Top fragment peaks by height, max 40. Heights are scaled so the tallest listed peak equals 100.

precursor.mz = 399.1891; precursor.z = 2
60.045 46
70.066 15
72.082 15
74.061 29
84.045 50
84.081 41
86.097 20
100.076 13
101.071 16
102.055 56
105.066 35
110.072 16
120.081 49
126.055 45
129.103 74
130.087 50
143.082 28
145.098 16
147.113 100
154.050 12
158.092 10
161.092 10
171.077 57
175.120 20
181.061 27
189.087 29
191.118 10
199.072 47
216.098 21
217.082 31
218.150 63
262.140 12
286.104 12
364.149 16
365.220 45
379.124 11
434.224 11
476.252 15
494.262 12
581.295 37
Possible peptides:
* ESSEFAK, probability 0.99
Precursor error: +4.2 ppm
Intensity explained: 63%
Bond coverage: 5 of 6
Residues the ladder does not order: E1-S2
Interpreted peaks:
60.045 46 [S immonium]
70.066 15 [unknown]
72.082 15 [unknown]
74.061 29 [unknown]
84.045 50 [E-H2O immonium]
84.081 41 [K-NH3 immonium]
86.097 20 [unknown]
100.076 13 [unknown]
101.071 16 [unknown]
102.055 56 [a1]
105.066 35 [unknown]
110.072 16 [unknown]
120.081 49 [F immonium]
126.055 45 [unknown]
129.103 74 [y1-H2O]
130.087 50 [y1-NH3]
143.082 28 [unknown]
145.098 16 [unknown]
147.113 100 [y1]
154.050 12 [unknown]
158.092 10 [unknown]
161.092 10 [unknown]
171.077 57 [unknown]
175.120 20 [unknown]
181.061 27 [unknown]
189.087 29 [a2]
191.118 10 [unknown]
199.072 47 [b2-H2O]
216.098 21 [unknown]
217.082 31 [b2]
218.150 63 [y2]
262.140 12 [unknown]
286.104 12 [b3-H2O]
364.149 16 [SEF internal]
365.220 45 [y3]
379.124 11 [unknown]
434.224 11 [unknown]
476.252 15 [y4-H2O]
494.262 12 [y4]
581.295 37 [y5]

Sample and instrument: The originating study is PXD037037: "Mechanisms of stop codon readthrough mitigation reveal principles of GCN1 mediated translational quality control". The study's record names Caenorhabditis elegans and Homo sapiens. Worm lysates were used for GFP-Trap or UV-crosslinked biotinylated-probe mRNA pull-down. Bound proteins were digested on-bead with the iST kit (trypsin) and measured label-free on a Q Exactive HF. Enzyme used for proteolysis: trypsin. Fragmentation by HCD; spectra measured on Q Exactive HF.